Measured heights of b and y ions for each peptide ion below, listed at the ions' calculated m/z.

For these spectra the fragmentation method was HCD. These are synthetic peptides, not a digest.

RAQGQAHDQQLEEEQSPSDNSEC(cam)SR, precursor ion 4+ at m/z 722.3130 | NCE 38
'175.119': 57 (y1)
'228.146': 22 (b2)
'262.151': 55 (y2)
'271.146': 7 (b5++)
'276.116': 6 (y4++)
'331.493': 8 (b9+++)
'356.204': 34 (b3)
'374.180': 12 (b10+++)
'375.194': 46 (b7++)
'411.874': 6 (b11+++)
'413.226': 21 (b4)
'422.182': 129 (y3)
'432.707': 185 (b8++)
'496.736': 351 (b9++)
'526.209': 318 (y9++)
'541.284': 89 (b5)
'551.224': 111 (y4)
'560.766': 1000 (b10++)
'569.725': 37 (y10++)
'612.321': 149 (b6)
'612.614': 27 (b16+++)
'617.308': 477 (b11++)
'638.256': 171 (y5)
'681.829': 542 (b12++)
'746.350': 408 (b13++)
'749.380': 158 (b7)
'752.299': 284 (y6)
'810.872': 201 (b14++)
'822.357': 7 (b22+++)
'864.407': 175 (b8)
'867.326': 197 (y7)
'874.901': 63 (b15++)
'918.417': 14 (b16++)
'954.358': 292 (y8)
'992.466': 57 (b9)
'1010.459': 8 (b18++)
'1051.411': 498 (y9)
'1120.524': 46 (b10)
'1138.443': 119 (y10)
'1233.608': 20 (b11)
'1266.501': 7 (y11)
'1362.651': 16 (b12)

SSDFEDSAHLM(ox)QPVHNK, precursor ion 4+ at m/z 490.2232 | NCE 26
'131.081': 7 (y2++)
'147.113': 41 (y1)
'175.071': 410 (b2)
'261.156': 97 (y2)
'290.098': 116 (b3)
'297.672': 52 (y5++)
'373.862': 23 (y9+++)
'398.215': 164 (y3)
'426.552': 40 (y11+++)
'437.167': 9 (b4)
'464.894': 74 (y12+++)
'491.761': 30 (y8++)
'497.283': 31 (y4)
'507.909': 48 (y13+++)
'556.931': 322 (y14+++)
'560.290': 120 (y9++)
'594.336': 221 (y5)
'595.274': 77 (y15+++)
'595.809': 77 (y10++)
'618.745': 10 (b11++)
'624.284': 54 (y16+++)
'639.325': 226 (y11++)
'696.838': 799 (y12++)
'722.394': 34 (y6)
'761.359': 1000 (y13++)
'834.894': 135 (y14++)
'869.430': 45 (y7)
'982.514': 31 (y8)

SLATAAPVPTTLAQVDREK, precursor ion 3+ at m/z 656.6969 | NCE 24
'147.113': 33 (y1)
'201.123': 341 (b2)
'272.160': 142 (b3)
'373.208': 58 (b4)
'432.257': 18 (y3)
'444.245': 74 (b5)
'515.282': 42 (b6)
'629.344': 245 (y11++)
'646.352': 19 (y5)
'727.404': 1000 (y13++)
'762.923': 442 (y14++)
'774.410': 27 (y6)
'798.441': 406 (y15++)
'845.448': 23 (y7)
'848.965': 370 (y16++)
'884.484': 597 (y17++)
'1257.680': 62 (y11)
'1453.801': 23 (y13)

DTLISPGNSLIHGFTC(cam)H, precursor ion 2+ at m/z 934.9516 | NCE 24
'156.077': 353 (y1)
'217.082': 98 (b2)
'316.107': 76 (y2)
'330.166': 687 (b3)
'417.155': 88 (y3)
'443.250': 445 (b4)
'530.282': 338 (b5)
'621.245': 163 (y5)
'670.314': 833 (y12++)
'713.830': 1000 (y13++)
'758.304': 351 (y6)
'770.372': 478 (y14++)
'826.914': 179 (y15++)
'877.438': 142 (y16++)
'1071.504': 61 (y9)
'1242.568': 75 (y11)
'1339.621': 688 (y12)
'1426.653': 369 (y13)

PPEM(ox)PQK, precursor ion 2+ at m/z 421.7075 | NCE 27
'147.113': 386 (y1)
'372.224': 166 (y3)
'373.181': 714 (y6++)
'471.191': 162 (b4)
'648.302': 83 (y5)
'696.302': 236 (b6)
'745.355': 1000 (y6)

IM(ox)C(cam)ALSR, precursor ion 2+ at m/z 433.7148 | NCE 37
'175.119': 233 (y1)
'261.127': 87 (b2)
'262.151': 187 (y2)
'303.655': 11 (y5++)
'375.235': 252 (y3)
'377.173': 22 (y6++)
'421.157': 12 (b3)
'446.272': 418 (y4)
'492.194': 10 (b4)
'606.303': 1000 (y5)
'753.338': 139 (y6)

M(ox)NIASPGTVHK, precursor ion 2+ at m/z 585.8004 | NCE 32
'147.113': 61 (y1)
'262.086': 725 (b2)
'284.172': 297 (y2)
'319.685': 24 (y6++)
'375.170': 688 (b3)
'383.240': 55 (y3)
'446.207': 65 (b4)
'484.288': 22 (y4)
'533.239': 38 (b5)
'541.309': 51 (y5)
'638.362': 670 (y6)
'725.394': 476 (y7)
'796.431': 1000 (y8)
'909.515': 223 (y9)
'1023.558': 64 (y10)

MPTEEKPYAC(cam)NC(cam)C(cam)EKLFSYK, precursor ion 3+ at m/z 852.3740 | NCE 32
'147.113': 350 (y1)
'199.108': 170 (y3++)
'229.101': 201 (b2)
'310.176': 308 (y2)
'330.148': 242 (b3)
'397.208': 456 (y3)
'459.191': 139 (b4)
'544.277': 385 (y4)
'588.233': 230 (b5)
'604.260': 46 (b10++)
'617.783': 84 (y9++)
'657.361': 218 (y5)
'661.281': 28 (b11++)
'674.805': 90 (y10++)
'716.328': 200 (b6)
'754.820': 134 (y11++)
'785.456': 170 (y6)
'790.339': 169 (y12++)
'871.870': 108 (y13++)
'914.498': 105 (y7)
'920.397': 1000 (y14++)
'949.881': 35 (b15++)
'976.444': 112 (b8)
'984.444': 336 (y15++)
'1006.423': 53 (b16++)
'1047.482': 71 (b9)
'1048.966': 181 (y16++)
'1074.529': 160 (y8)
'1113.487': 151 (y17++)
'1123.473': 28 (b18++)
'1164.011': 388 (y18++)
'1212.537': 258 (y19++)
'1234.559': 152 (y9)
'1348.602': 130 (y10)
'1508.633': 105 (y11)
'1579.670': 87 (y12)
'1839.786': 145 (y14)

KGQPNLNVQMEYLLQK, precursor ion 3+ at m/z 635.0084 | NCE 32
'147.113': 263 (y1)
'186.124': 133 (b2)
'263.143': 182 (b5++)
'275.171': 335 (y2)
'314.182': 569 (b3)
'319.685': 104 (b6++)
'376.706': 197 (b7++)
'388.255': 460 (y3)
'411.235': 35 (b4)
'426.240': 271 (b8++)
'462.747': 23 (y7++)
'490.270': 37 (b9++)
'501.340': 271 (y4)
'525.278': 432 (b5)
'526.776': 13 (y8++)
'555.790': 56 (b10++)
'576.310': 12 (y9++)
'638.362': 477 (b6)
'664.403': 506 (y5)
'701.843': 15 (b12++)
'752.405': 1000 (b7)
'793.445': 509 (y6)
'851.473': 344 (b8)
'924.486': 760 (y7)
'979.532': 202 (b9)
'1052.544': 236 (y8)
'1110.572': 27 (b10)
'1151.613': 54 (y9)
'1239.615': 31 (b11)
'1402.678': 17 (b12)

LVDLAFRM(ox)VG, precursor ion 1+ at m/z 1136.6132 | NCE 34
'213.160': 129 (b2)
'322.143': 70 (y3)
'328.187': 1000 (b3)
'441.271': 286 (b4)
'512.308': 513 (b5)
'659.376': 204 (b6)
'809.434': 477 (y7)
'815.477': 741 (b7)

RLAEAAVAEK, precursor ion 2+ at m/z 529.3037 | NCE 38
'147.113': 433 (y1)
'259.153': 29 (y5++)
'270.192': 8 (b2)
'271.158': 19 (b5++)
'276.155': 182 (y2)
'306.677': 60 (b6++)
'341.230': 10 (b3)
'347.193': 220 (y3)
'356.211': 28 (b7++)
'446.261': 38 (y4)
'456.251': 13 (b9++)
'470.272': 114 (b4)
'517.298': 8 (y5)
'541.309': 265 (b5)
'588.335': 10 (y6)
'612.346': 1000 (b6)
'711.415': 634 (b7)
'782.452': 458 (b8)
'788.415': 12 (y8)
'911.495': 268 (b9)

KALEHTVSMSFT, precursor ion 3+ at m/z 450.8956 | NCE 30
'120.066': 1000 (y1)
'267.134': 77 (y2)
'313.223': 35 (b3)
'340.690': 163 (b6++)
'390.224': 93 (b7++)
'433.740': 291 (b8++)
'442.266': 47 (b4)
'499.260': 81 (b9++)
'542.776': 117 (b10++)
'579.325': 154 (b5)
'680.373': 67 (b6)
'779.441': 192 (b7)
'866.473': 123 (b8)
'997.514': 65 (b9)
'1084.546': 89 (b10)